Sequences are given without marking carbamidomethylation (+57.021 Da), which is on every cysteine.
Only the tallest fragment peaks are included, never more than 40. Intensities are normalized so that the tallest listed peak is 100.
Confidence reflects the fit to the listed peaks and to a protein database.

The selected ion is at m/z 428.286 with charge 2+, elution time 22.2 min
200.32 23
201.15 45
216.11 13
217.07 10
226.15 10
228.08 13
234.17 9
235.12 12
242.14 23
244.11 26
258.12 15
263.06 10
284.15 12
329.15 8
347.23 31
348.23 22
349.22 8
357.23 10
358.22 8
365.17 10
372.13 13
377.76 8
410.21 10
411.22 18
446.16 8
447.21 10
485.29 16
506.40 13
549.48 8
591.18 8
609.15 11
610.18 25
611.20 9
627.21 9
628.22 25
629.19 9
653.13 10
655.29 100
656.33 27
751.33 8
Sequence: TVGIIKPK
Confidence in the match: 0.99
Alternative assignments: none
Modifications: none | Molecular formula: C40H74N10O10 | Calculated monoisotopic mass: 854.5589 Da | Explained intensity: 39% | Backbone bonds with an ion: 6 of 7 | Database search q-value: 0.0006 | Source protein: Transcriptional dual regulator GltC (gltC, P20668) | Residues: 267-274 | Protein's organism: Bacillus subtilis | Measured neutral mass: 854.557 Da
Fragment matches: 244.11: y2, 372.13: y3, 485.29: y4, 655.29: y6, 377.76: y7^2, 201.15: b2, 258.12: b3, 226.15: y2-H2O, 656.33: y6 M+1

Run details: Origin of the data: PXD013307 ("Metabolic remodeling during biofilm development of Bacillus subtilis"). In terms of species, the sample is from Bacillus subtilis subsp. subtilis NCIB 3610 = ATCC 6051 = DSM 10. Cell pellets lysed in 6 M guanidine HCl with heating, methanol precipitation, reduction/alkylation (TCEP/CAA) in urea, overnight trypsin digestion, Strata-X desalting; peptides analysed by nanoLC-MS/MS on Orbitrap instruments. The sample: strain: NCIB 3610; material: pellicle biofilm cells; time: 32 h. Cleaved with trypsin. Ion dissociation was performed by HCD. MS2 resolution: low (0.5 m/z tolerance).